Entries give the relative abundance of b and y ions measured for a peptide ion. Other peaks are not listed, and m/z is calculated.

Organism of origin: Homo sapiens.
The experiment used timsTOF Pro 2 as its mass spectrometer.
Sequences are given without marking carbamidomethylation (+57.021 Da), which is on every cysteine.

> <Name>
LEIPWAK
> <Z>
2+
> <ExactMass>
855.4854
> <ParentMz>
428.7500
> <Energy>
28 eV
mz;I(rel);Ion
218.15;7.3;y2
404.23;100.0;y3
501.28;99.2;y4
614.37;94.3;y5
743.41;70.8;y6
//

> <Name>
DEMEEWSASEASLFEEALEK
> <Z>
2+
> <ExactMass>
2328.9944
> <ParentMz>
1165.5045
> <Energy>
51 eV
mz;I(rel);Ion
376.12;65.2;b3
389.24;50.4;y3
460.28;76.5;y4
505.16;100.0;b4
634.20;57.4;b5
718.36;56.5;y6
820.28;76.5;b6
865.43;63.5;y7
907.31;73.9;b7
978.35;43.5;b8
978.51;72.2;y8
1065.38;83.5;b9
1065.55;76.5;y9
1136.58;22.6;y10
1265.46;64.4;b11
1265.63;82.6;y11
1352.66;69.6;y12
1510.73;89.6;y14
//

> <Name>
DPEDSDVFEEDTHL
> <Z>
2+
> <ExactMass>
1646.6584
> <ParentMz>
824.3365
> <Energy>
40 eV
mz;I(rel);Ion
269.16;45.9;y2
342.13;42.2;b3
370.21;44.7;y3
457.16;34.4;b4
485.24;35.6;y4
544.19;43.0;b5
614.28;31.6;y5
659.22;100.0;b6
743.32;60.3;y6
758.28;32.4;b7
890.39;31.2;y7
905.35;24.2;b8
989.46;37.3;y8
1034.39;19.7;b9
1104.48;12.3;y9
1191.52;14.8;y10
1306.54;19.3;y11
//